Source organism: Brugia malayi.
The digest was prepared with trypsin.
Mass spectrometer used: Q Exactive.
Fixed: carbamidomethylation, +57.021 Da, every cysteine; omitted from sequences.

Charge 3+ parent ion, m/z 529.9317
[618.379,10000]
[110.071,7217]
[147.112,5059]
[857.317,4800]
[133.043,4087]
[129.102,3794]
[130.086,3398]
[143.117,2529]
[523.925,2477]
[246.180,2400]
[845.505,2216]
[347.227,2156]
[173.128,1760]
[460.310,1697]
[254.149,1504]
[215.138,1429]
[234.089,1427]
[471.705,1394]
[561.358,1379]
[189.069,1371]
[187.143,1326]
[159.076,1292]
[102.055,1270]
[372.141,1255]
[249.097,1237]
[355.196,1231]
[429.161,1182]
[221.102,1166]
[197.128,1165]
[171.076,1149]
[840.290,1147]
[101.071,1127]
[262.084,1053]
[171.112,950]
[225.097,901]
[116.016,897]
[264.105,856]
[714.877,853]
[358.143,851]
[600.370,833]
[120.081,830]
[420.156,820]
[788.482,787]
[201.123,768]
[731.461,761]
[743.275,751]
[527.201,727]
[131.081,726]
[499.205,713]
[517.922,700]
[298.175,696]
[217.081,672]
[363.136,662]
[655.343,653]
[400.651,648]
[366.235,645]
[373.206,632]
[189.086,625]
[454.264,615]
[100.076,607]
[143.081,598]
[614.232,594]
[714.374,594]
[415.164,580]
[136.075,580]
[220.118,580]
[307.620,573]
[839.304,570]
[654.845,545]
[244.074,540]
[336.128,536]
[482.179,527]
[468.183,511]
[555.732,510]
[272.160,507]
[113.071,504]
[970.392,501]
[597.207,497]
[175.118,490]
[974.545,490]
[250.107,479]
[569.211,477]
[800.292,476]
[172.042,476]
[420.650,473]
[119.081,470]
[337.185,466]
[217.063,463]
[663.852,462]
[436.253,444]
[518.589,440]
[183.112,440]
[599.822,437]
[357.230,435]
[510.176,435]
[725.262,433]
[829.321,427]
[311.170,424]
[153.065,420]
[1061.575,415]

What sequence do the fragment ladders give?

With a charge of 3+, the precursor at m/z 529.9317 amounts to 1586.773 Da as a neutral molecule.

y ions: C-terminus first, starting mass water plus a proton (19.018):
y1 147.112: +128.094 = K
y2 246.180: +99.068 = V
y3 347.227: +101.047 = T
y4 460.310: +113.083 = L/I
y5 561.358: +101.048 = T
y6 618.379: +57.021 = G
y7 731.461: +113.082 = L/I
y8 788.482: +57.021 = G
y9 845.505: +57.023 = G
y10 974.545: +129.040 = E
y11 1061.575: +87.030 = S
From the last y ion to the intact peptide (MH+): 526.21 = residues not identified by this step

Series: b; read from: N-terminus; start: a proton (1.007):
b2 262.084: +261.077 = a gap that could be C(+57.02) + T, or M(+15.99) + N
b4 527.201: +265.117 = a gap that could be H + Q
b5 614.232: +87.031 = S
b6 743.275: +129.043 = E
b7 800.292: +57.017 = G
b8 857.317: +57.025 = G
b9 970.392: +113.075 = L/I

These steps get as far as [261.077][265.117]SEGGLGTLTVK, leaving the gaps open. Read L as L or I.

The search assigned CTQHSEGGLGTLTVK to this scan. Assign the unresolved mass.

C(cam)T accounts for the 261.077 gap (calc. 261.078).
QH accounts for the 265.117 gap (calc. 265.117).
Its calculated mass is 1586.772 Da, and the precursor gives 1586.773.

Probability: 99%
Peak identities: y6 at 618.38 | imm H at 110.07 | y1 at 147.11 | b8 at 857.32 | a1 at 133.04 | y1-18 at 129.10 | y1-17 at 130.09 | internal GL-28 at 143.12 | p-18^3 at 523.93 | y2 at 246.18 | y9 at 845.51 | y3 at 347.23 | internal TV-28 at 173.13 | y4 at 460.31 | internal LGT-18 at 254.15 | internal TL at 215.14 | a2 at 234.09 | y5 at 561.36 | internal TL-28 at 187.14 | internal GT at 159.08 | imm E at 102.06 | b6^2 at 372.14 | b8^2 at 429.16 | internal TL-18 at 197.13 | b8-17 at 840.29 | imm Q at 101.07 | b2 at 262.08 | internal GL at 171.11 | internal HS at 225.10 | b4^2 at 264.11 | y14^2 iso1 at 714.88 | y6-18 at 600.37 | b8-18^2 at 420.16 | y8 at 788.48 | internal TV at 201.12 | y7 at 731.46 | b6 at 743.28 | b4 at 527.20 | internal GT-28 at 131.08 | a4 at 499.21 | internal SE at 217.08 | b6-18^2 at 363.14 | y13-17^2 at 655.34 | b7^2 at 400.65 | y7^2 at 366.24 | internal GTLT at 373.21 | internal SE-28 at 189.09 | b5 at 614.23 | y14^2 at 714.37 | b5^2 at 307.62 | b8-18 at 839.30 | y13-18^2 at 654.85 | b2-18 at 244.07 | b11-18^2 at 555.73 | internal LGT at 272.16 | b9 at 970.39 | b5-17 at 597.21 | y10 at 974.55 | b7 at 800.29 | b8-17^2 at 420.65 | y13^2 at 663.85 | internal TV-18 at 183.11 | y12^2 at 599.82 | y7-18^2 at 357.23 | b4-17 at 510.18 | b6-18 at 725.26 | a8 at 829.32 | y11 at 1061.58